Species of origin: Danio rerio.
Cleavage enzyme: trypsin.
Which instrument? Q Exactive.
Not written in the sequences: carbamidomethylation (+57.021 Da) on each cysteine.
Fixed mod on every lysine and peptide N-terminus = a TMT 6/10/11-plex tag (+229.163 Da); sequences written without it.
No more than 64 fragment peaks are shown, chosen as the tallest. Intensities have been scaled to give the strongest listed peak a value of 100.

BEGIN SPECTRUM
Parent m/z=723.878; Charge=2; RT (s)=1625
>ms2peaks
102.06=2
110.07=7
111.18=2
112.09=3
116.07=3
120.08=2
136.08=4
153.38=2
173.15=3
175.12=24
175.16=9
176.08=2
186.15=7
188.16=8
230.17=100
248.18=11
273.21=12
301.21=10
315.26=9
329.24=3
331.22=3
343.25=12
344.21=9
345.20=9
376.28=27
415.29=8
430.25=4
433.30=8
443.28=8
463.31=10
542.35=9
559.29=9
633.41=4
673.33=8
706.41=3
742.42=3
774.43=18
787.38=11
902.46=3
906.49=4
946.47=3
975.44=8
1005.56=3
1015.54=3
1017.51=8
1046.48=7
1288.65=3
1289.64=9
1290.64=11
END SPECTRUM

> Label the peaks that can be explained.
175.12 y(1) +R | 774.43 y(7) | 946.47 y(9) +GD | 1017.51 y(10) +A | 301.21 b(1) +A | 430.25 b(2) +E | 673.33 b(5) +AGD | 787.38 b(6) +N | 975.44 b(8) +MG | 1046.48 b(9) +A | 273.21 a(1) | 102.06 imm. E | 112.09 imm. R-17 | 230.17 cleaved tag

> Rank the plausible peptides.
- AEAGDNMGALIR (confident, 99%)

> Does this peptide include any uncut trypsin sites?
None were missed.